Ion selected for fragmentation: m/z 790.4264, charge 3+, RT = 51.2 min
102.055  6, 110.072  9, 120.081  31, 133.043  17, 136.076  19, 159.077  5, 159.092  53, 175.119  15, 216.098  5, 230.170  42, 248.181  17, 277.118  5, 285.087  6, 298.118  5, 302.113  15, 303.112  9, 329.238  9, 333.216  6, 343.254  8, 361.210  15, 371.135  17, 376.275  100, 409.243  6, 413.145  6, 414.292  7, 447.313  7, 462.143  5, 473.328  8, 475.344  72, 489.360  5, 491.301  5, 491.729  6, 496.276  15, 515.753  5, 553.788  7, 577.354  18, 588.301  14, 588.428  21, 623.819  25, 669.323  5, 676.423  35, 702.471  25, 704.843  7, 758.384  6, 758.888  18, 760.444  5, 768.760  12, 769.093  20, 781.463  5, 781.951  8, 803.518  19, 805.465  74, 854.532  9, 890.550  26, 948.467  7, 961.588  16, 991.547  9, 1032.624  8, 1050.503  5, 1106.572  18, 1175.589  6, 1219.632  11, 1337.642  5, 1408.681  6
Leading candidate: [TMT6plex]-LAYVEWDC[Carbamidomethyl]AAASTNLVK[TMT6plex] - near certain
Theoretical neutral mass: 2368.2503 Da; Precursor mass error: +3.0 ppm; Share of listed intensity explained: 64%
Ions assigned:
376.275: y1
475.344: y2
588.428: y3
702.471: y4
803.518: y5
890.550: y6
961.588: y7
1032.624: y8
343.254: b1
414.292: b2
577.354: b3
676.423: b4
805.465: b5
991.547: b6
1106.572: b7
1337.642: b9
1408.681: b10
159.077: int(AS)
216.098: int(TN)
302.113: int(WD)
303.112: int(C[Carbamidomethyl]AA)
462.143: int(WDC[Carbamidomethyl])
102.055: Imm-E
133.043: Imm-C(cam)
136.076: Imm-Y
159.092: Imm-W
230.170: cleaved tag

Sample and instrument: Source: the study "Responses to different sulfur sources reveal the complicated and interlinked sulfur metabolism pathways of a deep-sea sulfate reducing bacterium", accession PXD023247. This sample is of Oceanidesulfovibrio marinus origin. Recorded for this sample: run type: fraction series; strain: CS1; material: cells. The digesting enzyme was trypsin. Fragmentation: HCD; instrument: Q Exactive Plus.